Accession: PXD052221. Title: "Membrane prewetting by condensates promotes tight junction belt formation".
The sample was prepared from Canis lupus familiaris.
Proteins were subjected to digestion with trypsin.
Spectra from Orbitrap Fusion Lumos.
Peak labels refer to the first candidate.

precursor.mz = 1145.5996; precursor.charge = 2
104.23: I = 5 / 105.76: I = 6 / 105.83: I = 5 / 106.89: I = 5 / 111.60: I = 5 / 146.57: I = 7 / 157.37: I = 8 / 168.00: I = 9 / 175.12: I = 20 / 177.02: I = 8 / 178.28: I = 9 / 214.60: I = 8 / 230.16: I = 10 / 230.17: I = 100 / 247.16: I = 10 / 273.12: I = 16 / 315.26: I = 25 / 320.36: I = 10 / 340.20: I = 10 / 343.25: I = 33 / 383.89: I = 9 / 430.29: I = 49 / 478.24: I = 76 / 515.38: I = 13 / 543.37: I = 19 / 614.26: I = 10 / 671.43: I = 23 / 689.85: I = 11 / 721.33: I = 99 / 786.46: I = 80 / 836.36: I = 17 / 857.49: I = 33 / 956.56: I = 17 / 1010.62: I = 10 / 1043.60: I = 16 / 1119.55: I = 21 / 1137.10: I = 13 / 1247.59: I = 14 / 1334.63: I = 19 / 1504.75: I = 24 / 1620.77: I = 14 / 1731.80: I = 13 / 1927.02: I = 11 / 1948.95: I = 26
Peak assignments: 175.12 (y1) | 478.24 (y4) | 721.33 (y6) | 836.36 (y7) | 1119.55 (y10) | 1334.63 (y12) | 1504.75 (y14) | 343.25 (b1) | 430.29 (b2) | 543.37 (b3) | 671.43 (b4) | 786.46 (b5) | 857.49 (b6) | 956.56 (b7) | 1043.60 (b8) | 315.26 (a1) | 515.38 (a3) | 273.12 (int. SQG) | 230.17 (whole tag)
Leading candidate: (tmt)-LSLQDAVSQGLIDQDMATR (confidence 99%)
Chemical formula: C93[13C]4H165N26[15N]O34S
Matched intensity: 74%
Backbone bonds with an ion: 13 of 18
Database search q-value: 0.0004
Taxon: Canis lupus
Neutral mass: 2289.185 Da